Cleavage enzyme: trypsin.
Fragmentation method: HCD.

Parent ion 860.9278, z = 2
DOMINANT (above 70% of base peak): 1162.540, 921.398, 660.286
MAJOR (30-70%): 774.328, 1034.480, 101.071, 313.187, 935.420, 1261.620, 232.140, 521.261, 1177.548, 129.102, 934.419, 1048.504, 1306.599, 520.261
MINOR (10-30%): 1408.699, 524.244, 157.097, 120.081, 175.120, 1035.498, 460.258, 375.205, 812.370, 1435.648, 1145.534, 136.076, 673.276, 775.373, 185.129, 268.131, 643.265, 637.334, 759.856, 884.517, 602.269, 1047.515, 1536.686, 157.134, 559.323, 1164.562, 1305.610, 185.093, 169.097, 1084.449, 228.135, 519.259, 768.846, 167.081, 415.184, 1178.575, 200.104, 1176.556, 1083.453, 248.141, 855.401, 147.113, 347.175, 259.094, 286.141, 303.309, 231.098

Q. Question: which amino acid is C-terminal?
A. Arginine, written R.

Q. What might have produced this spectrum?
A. LAQFVQLFNPNNC(+57.02)R (90%)

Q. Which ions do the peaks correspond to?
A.
1162.540 → y9
921.398 → y7
660.286 → y5
774.328 → y6
1034.480 → y8
101.071 → immonium Q
313.187 → b3
1261.620 → y10
1408.699 → y11
120.081 → immonium F
175.120 → y1
460.258 → b4
375.205 → QFV internal
1145.534 → y9-NH3
185.129 → b2
643.265 → y5-NH3
157.134 → a2
559.323 → b5
228.135 → VQ internal
200.104 → AQ internal

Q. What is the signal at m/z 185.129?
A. Peak m/z 185.129 -> b2: the first 2 residues (LA), charge 1+.

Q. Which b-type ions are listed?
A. b2, b3, b4 and b5.

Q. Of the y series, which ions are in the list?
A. y1, y5, y6, y7, y8, y9, y10 and y11.

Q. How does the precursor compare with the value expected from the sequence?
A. Calc. m/z 860.9330, error -6.1 ppm.